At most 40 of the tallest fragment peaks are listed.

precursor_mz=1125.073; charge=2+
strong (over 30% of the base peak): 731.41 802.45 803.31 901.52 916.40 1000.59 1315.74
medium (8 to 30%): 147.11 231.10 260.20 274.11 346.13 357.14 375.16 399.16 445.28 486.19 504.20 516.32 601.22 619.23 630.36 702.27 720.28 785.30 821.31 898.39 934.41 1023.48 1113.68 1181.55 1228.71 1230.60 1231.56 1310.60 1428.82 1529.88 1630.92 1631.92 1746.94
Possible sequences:
1. SGETEDTTISDLVVATNAGQIK: 99%
Theoretical neutral mass: 2248.1071 Da | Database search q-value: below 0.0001 | Neutral mass: 2248.131 Da
Annotation:
* 147.11 = y1
* 231.10 = internal ET
* 260.20 = y2
* 274.11 = b3
* 346.13 = internal TED
* 357.14 = b4-18
* 375.16 = b4
* 445.28 = y4
* 486.19 = b5-18
* 504.20 = b5
* 516.32 = y5
* 601.22 = b6-18
* 619.23 = b6
* 630.36 = y6
* 702.27 = b7-18
* 720.28 = b7
* 731.41 = y7
* 802.45 = y8
* 803.31 = b8-18
* 901.52 = y9
* 916.40 = b9-18
* 934.41 = b9
* 1000.59 = y10
* 1113.68 = y11
* 1228.71 = y12
* 1315.74 = y13
* 1428.82 = y14
* 1529.88 = y15
* 1630.92 = y16
* 1631.92 = y16 13C

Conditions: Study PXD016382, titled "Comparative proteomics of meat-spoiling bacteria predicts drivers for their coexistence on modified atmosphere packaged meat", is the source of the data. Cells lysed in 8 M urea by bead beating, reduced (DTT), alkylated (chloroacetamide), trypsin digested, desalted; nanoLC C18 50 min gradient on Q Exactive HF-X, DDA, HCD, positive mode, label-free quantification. Experimental condition: material: bacterial cells; medium: meat simulation medium; time: exponential growth phase. Peptides were generated by digestion with trypsin. The instrument in this experiment was Q Exactive HF-X; ions were fragmented by HCD.